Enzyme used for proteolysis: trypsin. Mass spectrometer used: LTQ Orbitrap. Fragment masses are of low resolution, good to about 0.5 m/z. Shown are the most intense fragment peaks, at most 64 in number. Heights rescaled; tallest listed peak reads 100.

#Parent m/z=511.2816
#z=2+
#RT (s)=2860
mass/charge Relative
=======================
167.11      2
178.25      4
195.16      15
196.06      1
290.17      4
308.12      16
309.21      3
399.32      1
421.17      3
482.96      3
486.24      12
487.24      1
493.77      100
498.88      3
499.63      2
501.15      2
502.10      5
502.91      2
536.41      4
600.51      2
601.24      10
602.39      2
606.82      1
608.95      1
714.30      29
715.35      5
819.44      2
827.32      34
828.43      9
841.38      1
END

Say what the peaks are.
[(827.32, "y7"), (714.30, "y6"), (308.12, "b3"), (195.16, "b2"), (486.24, "y4"), (601.24, "y5"), (828.43, "y7 M+1"), (715.35, "y6 M+1"), (502.10, "p-H2O++"), (290.17, "b3-H2O"), (536.41, "b5"), (421.17, "b4"), (482.96, "y8++"), (602.39, "y5 M+1"), (487.24, "y4 M+1"), (841.38, "b8")]

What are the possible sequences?
- GHLLDSFAR[Label:13C(6)] (confidence 99%)

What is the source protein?
Xaa-Pro aminopeptidase 1 (Xpnpep1, Q6P1B1), residues 465 to 473.

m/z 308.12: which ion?
The peak at m/z 308.12 belongs to b3, i.e. the first 3 residues (GHL), charge 1+.

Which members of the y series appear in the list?
y4, y5, y6, y7 and y8.